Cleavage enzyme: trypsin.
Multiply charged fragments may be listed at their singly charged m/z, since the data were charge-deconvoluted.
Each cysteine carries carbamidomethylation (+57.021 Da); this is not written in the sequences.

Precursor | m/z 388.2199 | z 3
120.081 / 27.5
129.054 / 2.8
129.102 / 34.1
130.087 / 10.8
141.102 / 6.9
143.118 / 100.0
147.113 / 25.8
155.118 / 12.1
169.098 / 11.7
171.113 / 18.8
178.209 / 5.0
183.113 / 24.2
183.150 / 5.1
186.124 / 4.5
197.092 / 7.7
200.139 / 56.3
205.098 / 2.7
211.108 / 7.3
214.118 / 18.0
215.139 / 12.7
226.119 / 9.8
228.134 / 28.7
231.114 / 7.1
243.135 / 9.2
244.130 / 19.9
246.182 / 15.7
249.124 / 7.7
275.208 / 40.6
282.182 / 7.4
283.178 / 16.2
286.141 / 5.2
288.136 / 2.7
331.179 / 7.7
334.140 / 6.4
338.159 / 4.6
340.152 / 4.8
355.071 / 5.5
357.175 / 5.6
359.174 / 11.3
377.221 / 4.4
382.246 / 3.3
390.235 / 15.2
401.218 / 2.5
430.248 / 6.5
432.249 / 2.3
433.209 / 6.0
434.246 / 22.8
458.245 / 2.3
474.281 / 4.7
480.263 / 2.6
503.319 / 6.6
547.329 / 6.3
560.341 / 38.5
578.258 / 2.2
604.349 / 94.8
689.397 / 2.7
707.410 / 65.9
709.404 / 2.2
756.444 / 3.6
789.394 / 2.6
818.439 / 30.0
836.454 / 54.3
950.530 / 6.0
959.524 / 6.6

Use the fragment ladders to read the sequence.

Precursor (3+) at m/z 388.2199: neutral mass 1161.638 Da.

y series, read from the C-terminus, starting from water plus a proton (19.018):
y1 147.113: +128.095 = K
y2 275.208: +128.095 = K
y3 390.235: +115.027 = D
y4 503.319: +113.084 = L/I
y5 560.341: +57.022 = G
y6 707.410: +147.069 = F
y7 836.454: +129.044 = E
Remainder from the last y ion to MH+: 326.19 = an unresolved gap

Sequence with mass gaps: [gap 326.19]EFGLDKK. Any L could be I.

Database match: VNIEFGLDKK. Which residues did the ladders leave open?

The gap of 326.19 is VNI, calculated 326.195.
Whole peptide: calculated 1161.639 Da, measured 1161.638.

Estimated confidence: very strong
Labelled peaks:
m/z 120.081: imm(F)
m/z 129.102: y1-H2O
m/z 130.087: y1-NH3
m/z 147.113: y1
m/z 186.124: a2
m/z 197.092: b2-NH3
m/z 214.118: b2
m/z 275.208: y2
m/z 286.141: internal GLD
m/z 334.140: internal EFG
m/z 357.175: internal NIE
m/z 390.235: y3
m/z 433.209: internal FGLD
m/z 503.319: y4
m/z 560.341: y5
m/z 689.397: y6-H2O
m/z 707.410: y6
m/z 818.439: y7-H2O
m/z 836.454: y7